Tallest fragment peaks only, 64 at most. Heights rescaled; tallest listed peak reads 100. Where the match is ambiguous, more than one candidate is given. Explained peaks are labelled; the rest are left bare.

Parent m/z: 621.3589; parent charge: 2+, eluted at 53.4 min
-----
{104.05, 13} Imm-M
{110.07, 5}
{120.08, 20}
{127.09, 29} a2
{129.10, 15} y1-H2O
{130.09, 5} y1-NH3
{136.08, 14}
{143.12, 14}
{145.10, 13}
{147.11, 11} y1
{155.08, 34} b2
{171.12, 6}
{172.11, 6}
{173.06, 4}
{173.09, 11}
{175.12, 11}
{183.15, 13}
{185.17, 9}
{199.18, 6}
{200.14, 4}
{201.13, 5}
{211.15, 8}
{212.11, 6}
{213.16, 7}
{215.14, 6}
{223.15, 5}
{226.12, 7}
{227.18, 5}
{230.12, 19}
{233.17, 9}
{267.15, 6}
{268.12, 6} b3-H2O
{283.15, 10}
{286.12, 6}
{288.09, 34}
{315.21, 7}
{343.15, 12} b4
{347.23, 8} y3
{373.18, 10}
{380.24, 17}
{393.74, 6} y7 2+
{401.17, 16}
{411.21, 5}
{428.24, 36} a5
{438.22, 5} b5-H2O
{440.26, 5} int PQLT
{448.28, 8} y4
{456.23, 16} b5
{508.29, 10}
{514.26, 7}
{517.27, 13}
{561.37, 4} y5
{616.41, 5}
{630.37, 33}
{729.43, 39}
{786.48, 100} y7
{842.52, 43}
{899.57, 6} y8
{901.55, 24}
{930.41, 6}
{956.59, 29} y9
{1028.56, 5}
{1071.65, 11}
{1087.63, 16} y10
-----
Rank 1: GPMGLPQLTSIK (0.99)
Formula: C55H96N14O16S
Theoretical neutral mass: 1240.6849 Da
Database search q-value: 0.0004
Protein: Gamma-glutamyl phosphate reductase (proA, A0A2X0QBY5)
Observed mass: 1240.703 Da
Order taken from the database: G1-P2, P6-Q7, S10-I11

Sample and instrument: The sample: material: bacterial cells; medium: meat simulation medium; time: exponential growth phase. Digestion protease: trypsin. Fragmentation: HCD; instrument: Q Exactive HF-X.